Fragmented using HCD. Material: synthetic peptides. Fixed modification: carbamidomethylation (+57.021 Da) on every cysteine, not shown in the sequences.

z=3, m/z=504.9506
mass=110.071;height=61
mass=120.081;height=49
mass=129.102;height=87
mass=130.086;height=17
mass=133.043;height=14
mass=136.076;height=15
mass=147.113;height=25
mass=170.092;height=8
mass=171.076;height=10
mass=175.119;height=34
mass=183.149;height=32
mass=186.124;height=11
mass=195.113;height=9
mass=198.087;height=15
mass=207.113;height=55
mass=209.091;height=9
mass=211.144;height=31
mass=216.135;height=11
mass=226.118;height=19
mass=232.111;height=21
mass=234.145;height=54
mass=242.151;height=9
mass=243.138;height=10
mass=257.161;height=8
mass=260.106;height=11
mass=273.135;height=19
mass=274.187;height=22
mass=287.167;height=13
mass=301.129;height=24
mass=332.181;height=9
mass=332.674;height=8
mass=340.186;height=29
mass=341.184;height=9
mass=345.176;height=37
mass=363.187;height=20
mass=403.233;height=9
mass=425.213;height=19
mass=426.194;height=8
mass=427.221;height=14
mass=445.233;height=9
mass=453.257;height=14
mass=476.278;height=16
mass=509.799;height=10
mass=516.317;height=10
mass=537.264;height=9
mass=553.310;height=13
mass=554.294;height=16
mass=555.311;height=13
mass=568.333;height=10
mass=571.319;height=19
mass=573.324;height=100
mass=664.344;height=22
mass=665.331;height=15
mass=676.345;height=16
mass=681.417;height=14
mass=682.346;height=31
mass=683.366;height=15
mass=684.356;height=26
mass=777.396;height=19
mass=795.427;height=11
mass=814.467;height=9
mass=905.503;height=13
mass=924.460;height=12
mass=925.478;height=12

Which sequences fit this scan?
QSLNKQLQPLESK
Probability correct: 99%

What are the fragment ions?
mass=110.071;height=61 ?
mass=120.081;height=49 ?
mass=129.102;height=87 y1-H2O
mass=130.086;height=17 y1-NH3
mass=133.043;height=14 ?
mass=136.076;height=15 ?
mass=147.113;height=25 y1
mass=170.092;height=8 ?
mass=171.076;height=10 ?
mass=175.119;height=34 ?
mass=183.149;height=32 ?
mass=186.124;height=11 ?
mass=195.113;height=9 ?
mass=198.087;height=15 b2-H2O
mass=207.113;height=55 ?
mass=209.091;height=9 ?
mass=211.144;height=31 ?
mass=216.135;height=11 y2-H2O
mass=226.118;height=19 ?
mass=232.111;height=21 ?
mass=234.145;height=54 y2
mass=242.151;height=9 ?
mass=243.138;height=10 ?
mass=257.161;height=8 ?
mass=260.106;height=11 ?
mass=273.135;height=19 ?
mass=274.187;height=22 ?
mass=287.167;height=13 y5++
mass=301.129;height=24 ?
mass=332.181;height=9 ?
mass=332.674;height=8 ?
mass=340.186;height=29 int PLE
mass=341.184;height=9 b6-H2O++
mass=345.176;height=37 y3-H2O
mass=363.187;height=20 y3
mass=403.233;height=9 ?
mass=425.213;height=19 b4-H2O
mass=426.194;height=8 b4-NH3
mass=427.221;height=14 int PLES
mass=445.233;height=9 ?
mass=453.257;height=14 ?
mass=476.278;height=16 ?
mass=509.799;height=10 ?
mass=516.317;height=10 ?
mass=537.264;height=9 ?
mass=553.310;height=13 b5-H2O
mass=554.294;height=16 b5-NH3
mass=555.311;height=13 y5-H2O
mass=568.333;height=10 ?
mass=571.319;height=19 b5
mass=573.324;height=100 y5
mass=664.344;height=22 ?
mass=665.331;height=15 ?
mass=676.345;height=16 ?
mass=681.417;height=14 ?
mass=682.346;height=31 b6-NH3
mass=683.366;height=15 y6-H2O
mass=684.356;height=26 y6-NH3
mass=777.396;height=19 ?
mass=795.427;height=11 ?
mass=814.467;height=9 y7
mass=905.503;height=13 ?
mass=924.460;height=12 ?
mass=925.478;height=12 ?